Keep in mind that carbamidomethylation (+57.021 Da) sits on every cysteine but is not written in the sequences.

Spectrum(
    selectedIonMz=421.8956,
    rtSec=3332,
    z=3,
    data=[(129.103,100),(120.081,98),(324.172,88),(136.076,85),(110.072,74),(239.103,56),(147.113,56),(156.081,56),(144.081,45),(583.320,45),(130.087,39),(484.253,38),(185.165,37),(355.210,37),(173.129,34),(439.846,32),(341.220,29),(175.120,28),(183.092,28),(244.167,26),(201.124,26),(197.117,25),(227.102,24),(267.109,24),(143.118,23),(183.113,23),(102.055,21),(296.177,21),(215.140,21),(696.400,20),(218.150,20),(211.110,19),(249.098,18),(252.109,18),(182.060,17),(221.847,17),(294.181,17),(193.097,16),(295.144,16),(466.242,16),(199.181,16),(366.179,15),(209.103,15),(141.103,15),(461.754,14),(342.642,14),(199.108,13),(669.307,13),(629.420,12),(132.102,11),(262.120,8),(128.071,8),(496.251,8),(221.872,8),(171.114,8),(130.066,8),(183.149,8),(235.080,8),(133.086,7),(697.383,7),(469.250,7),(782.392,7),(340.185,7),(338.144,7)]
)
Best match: [+42.0106]-WLPELVEHAK, confident, 99%
Formula: C60H90N14O16
Theoretical neutral mass: 1262.6659 Da
Mass error: -0.8 ppm
Share of listed intensity explained: 37%
Protein's organism: Homo sapiens
Observed mass: 1262.665 Da
Stretches of unproven order: W1-L2, P3-E4
Peaks accounted for: 102.055 -> immonium E | 110.072 -> immonium H | 129.103 -> y1-H2O | 130.087 -> y1-NH3 | 147.113 -> y1 | 201.124 -> y2-NH3 | 218.150 -> y2 | 324.172 -> b2-H2O | 338.144 -> int. EHA | 340.185 -> int. LPE | 355.210 -> y3 | 366.179 -> int. VEH | 461.754 -> y8²⁺ | 466.242 -> y4-H2O | 484.253 -> y4 | 583.320 -> y5 | 696.400 -> y6

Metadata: The sample was sourced from Homo sapiens. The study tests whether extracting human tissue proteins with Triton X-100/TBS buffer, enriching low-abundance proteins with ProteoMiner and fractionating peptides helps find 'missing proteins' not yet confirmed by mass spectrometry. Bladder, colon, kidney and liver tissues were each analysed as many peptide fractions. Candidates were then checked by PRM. The enzyme used for digestion was trypsin. Fragmentation was carried out by HCD.